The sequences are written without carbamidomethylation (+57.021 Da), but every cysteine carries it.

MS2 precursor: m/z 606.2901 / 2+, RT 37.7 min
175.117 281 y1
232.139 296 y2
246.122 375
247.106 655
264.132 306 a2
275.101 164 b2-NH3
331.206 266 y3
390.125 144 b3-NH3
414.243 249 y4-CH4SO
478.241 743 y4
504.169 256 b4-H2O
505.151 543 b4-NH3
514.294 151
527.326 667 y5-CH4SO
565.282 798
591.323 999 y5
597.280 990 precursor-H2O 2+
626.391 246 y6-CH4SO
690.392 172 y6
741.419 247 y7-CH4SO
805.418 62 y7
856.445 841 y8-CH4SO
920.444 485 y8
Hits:
1) QYDDVIM[+15.9949]VGR 99%
Formula: C51H82N14O18S | Calculated monoisotopic mass: 1210.5652 Da | Precursor error: +0.3 ppm | Share of listed intensity explained: 80% | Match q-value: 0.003 | Order not shown by the fragments: Q1-Y2

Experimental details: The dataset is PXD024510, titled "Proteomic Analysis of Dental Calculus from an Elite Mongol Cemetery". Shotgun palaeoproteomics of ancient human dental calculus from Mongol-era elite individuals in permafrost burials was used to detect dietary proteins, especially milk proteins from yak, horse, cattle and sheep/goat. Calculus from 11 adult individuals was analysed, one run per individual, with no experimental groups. Experimental condition: organism: Homo sapiens; material: dental calculus (archaeological); extract: SP3 protein extraction, trypsin digest. The digestion used trypsin.